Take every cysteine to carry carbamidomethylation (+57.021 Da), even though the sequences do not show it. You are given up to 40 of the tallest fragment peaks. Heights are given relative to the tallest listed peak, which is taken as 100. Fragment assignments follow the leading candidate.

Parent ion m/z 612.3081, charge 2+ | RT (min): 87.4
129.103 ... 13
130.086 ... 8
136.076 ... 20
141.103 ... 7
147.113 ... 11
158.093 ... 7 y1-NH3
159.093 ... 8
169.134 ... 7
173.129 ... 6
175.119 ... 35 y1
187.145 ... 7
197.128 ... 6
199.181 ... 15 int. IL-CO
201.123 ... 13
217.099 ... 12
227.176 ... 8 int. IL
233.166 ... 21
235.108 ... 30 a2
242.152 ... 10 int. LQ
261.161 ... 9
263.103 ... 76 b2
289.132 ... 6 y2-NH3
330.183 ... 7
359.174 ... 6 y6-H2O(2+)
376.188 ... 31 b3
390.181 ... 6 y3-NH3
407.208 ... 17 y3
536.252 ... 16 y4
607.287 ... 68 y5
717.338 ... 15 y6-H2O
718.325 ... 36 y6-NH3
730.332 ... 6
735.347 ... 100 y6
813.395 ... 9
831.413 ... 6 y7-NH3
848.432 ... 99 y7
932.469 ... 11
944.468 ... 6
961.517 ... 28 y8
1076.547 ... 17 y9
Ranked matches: {"FDILQAETMR": "99%"}
PTMs: none; Chemical formula: C53H86N14O17S; Theoretical neutral mass: 1222.6016 Da; Error: +0.0 ppm; Share of listed intensity explained: 77%; Cleavages seen: 8 of 9; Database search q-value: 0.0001; Observed mass: 1222.602 Da; Order not shown by the fragments: T8-M9

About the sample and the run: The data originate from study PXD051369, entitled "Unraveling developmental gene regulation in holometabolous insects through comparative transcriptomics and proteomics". The sample was prepared from Bombyx mori. Conditions of this sample: material: whole animal; time: pupa, day 3 post-pupation; stage: pupa. Digestion protease: trypsin. Instrument: Orbitrap Exploris 480, HCD.